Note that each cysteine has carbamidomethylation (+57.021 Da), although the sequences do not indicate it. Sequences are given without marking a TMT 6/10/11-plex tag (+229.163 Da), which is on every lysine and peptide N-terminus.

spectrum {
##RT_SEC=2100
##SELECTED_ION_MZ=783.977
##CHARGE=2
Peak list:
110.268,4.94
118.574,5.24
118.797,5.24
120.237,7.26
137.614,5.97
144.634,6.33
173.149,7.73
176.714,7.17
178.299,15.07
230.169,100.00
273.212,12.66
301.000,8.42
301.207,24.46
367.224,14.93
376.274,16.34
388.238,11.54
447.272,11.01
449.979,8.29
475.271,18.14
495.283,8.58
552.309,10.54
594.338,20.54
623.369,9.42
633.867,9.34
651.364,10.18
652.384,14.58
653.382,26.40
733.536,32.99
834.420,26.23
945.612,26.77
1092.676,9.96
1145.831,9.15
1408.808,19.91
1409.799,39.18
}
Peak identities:
* 376.274 = y1
* 733.536 = y2
* 945.612 = y4
* 1092.676 = y5
* 633.867 = y7²⁺
* 301.207 = b1
* 388.238 = b2
* 475.271 = b3
* 834.420 = b6
* 273.212 = a1
* 447.272 = a3
* 230.169 = intact tag
Rank 1: ASSFPDKK (confidence 99%)
PTMs: only the fixed ones; Chemical formula: C63[13C]12H122N13[15N]3O19; Bonds covered: 6 of 7; Observed mass: 1565.939 Da

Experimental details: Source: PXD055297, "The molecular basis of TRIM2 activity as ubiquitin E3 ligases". The study covers Homo sapiens and Mus musculus. Sample details: method: TMT isobaric labelling, high pH reversed-phase fractionation, nanoLC-MS/MS DDA; fraction: fraction 3. Peptides were generated by digestion with trypsin. The spectra were recorded with HCD fragmentation.